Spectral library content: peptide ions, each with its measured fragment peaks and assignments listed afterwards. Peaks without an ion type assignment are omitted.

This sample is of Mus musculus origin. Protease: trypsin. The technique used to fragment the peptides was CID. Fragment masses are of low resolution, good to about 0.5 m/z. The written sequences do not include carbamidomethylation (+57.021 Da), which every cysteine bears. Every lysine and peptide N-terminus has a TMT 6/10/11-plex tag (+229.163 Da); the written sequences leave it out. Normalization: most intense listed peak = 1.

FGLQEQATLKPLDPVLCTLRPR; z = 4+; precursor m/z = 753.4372
[950.84,1.00] = b13²⁺
[556.42,0.99] = y9²⁺
[788.03,0.17] = b10²⁺
[547.29,0.04] = b3
[675.06,0.03] = b4
[541.15,0.03] = y4
[548.12,0.02] = b3+i
Conf.: 99%

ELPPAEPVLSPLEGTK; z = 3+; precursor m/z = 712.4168
[631.77,1.00] = b10²⁺
[588.33,0.65] = b9²⁺
[873.25,0.37] = y6
[534.21,0.36] = y3
[437.25,0.36] = y6²⁺
[801.30,0.33] = b13²⁺
[700.37,0.33] = y11²⁺
[531.79,0.33] = b8²⁺
[866.23,0.30] = b6
[960.25,0.25] = y7
[1262.51,0.25] = b10
[706.27,0.24] = prec-H2O³⁺
[635.26,0.24] = y10²⁺
[376.18,0.24] = y1
[480.74,0.18] = y7²⁺
[736.93,0.17] = b12²⁺
[537.36,0.16] = y8²⁺
[855.29,0.16] = y6-H2O
[1062.43,0.16] = b8
[622.89,0.16] = b10-H2O²⁺
[874.27,0.11] = y6+i
[663.03,0.11] = y4
[1175.38,0.11] = b9
[1263.47,0.11] = b10+i
[472.18,0.10] = b2
[961.35,0.09] = y7+i
[477.15,0.09] = y2
[516.18,0.09] = y3-H2O
[867.35,0.09] = b6+i
Conf.: 99%